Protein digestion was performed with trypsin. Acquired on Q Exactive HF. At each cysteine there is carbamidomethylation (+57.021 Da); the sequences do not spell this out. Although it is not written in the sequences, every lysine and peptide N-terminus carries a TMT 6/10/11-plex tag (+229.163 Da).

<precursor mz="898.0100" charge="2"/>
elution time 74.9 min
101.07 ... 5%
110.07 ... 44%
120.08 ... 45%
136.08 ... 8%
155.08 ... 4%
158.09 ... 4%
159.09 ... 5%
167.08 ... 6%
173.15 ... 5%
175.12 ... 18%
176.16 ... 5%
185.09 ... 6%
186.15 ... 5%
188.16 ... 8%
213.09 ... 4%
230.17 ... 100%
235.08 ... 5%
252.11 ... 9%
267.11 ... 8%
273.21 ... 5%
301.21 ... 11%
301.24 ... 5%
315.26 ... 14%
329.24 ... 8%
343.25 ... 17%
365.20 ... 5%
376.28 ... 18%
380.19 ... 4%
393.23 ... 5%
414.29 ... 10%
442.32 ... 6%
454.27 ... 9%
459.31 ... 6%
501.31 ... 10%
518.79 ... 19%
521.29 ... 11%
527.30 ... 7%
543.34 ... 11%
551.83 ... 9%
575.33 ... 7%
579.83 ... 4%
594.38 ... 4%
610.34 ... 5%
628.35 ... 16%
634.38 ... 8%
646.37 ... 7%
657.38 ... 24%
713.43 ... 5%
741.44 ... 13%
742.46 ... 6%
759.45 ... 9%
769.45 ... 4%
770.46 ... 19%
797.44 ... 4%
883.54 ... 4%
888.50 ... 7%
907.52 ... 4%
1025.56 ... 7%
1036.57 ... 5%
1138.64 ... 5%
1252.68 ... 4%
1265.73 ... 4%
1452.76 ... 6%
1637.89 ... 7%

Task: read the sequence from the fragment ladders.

The precursor has m/z 898.0100 and charge 2+, which gives a neutral mass of 1794.005 Da.

y ladder, starting at 19.018 for water plus a proton, read from the C-terminus:
y1 175.12: +156.10 = R
y ion 646.37: +471.25 = an unread stretch
y ion 759.45: +113.08 = L/I
y ion 888.50: +129.05 = E
y ion 1025.56: +137.06 = H
y ion 1138.64: +113.08 = L/I
y ion 1252.68: +114.04 = N
y ion 1452.76: +200.08 = a gap that may be A + E (this step gives no order)
Remainder from the last y ion to MH+: 342.25 = L/I with the terminal +229.16

b-ion series, N-terminus onward, starting at 1.007 (a proton):
b1 343.25: +342.24 = L/I with the terminal +229.16
b2 414.29: +71.04 = A
b3 543.34: +129.05 = E
b4 657.38: +114.04 = N
b5 770.46: +113.08 = L/I
b6 907.52: +137.06 = H
b7 1036.57: +129.05 = E

Reading, N- to C-terminus: LAENLHEL{471.25}R (unresolved stretches are given as masses). L stands for leucine or isoleucine, which have the same mass.

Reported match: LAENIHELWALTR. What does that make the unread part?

WALT accounts for the 471.25 gap (calc. 471.248).
The whole peptide comes to 1793.999 Da, against 1794.005 measured.

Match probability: 99%
Assignments: 175.12 = y1, 646.37 = y5, 759.45 = y6, 888.50 = y7, 1025.56 = y8, 1138.64 = y9, 1252.68 = y10, 1452.76 = y12, 343.25 = b1, 414.29 = b2, 543.34 = b3, 657.38 = b4, 770.46 = b5, 907.52 = b6, 454.27 = b6^2+, 1036.57 = b7, 518.79 = b7^2+, 575.33 = b8^2+, 158.09 = y1-NH3, 741.44 = y6-H2O, 315.26 = a1, 742.46 = a5, 267.11 = int. HE, 365.20 = int. NIH, 380.19 = int. IHE, 110.07 = immonium H, 159.09 = immonium W, 230.17 = intact tag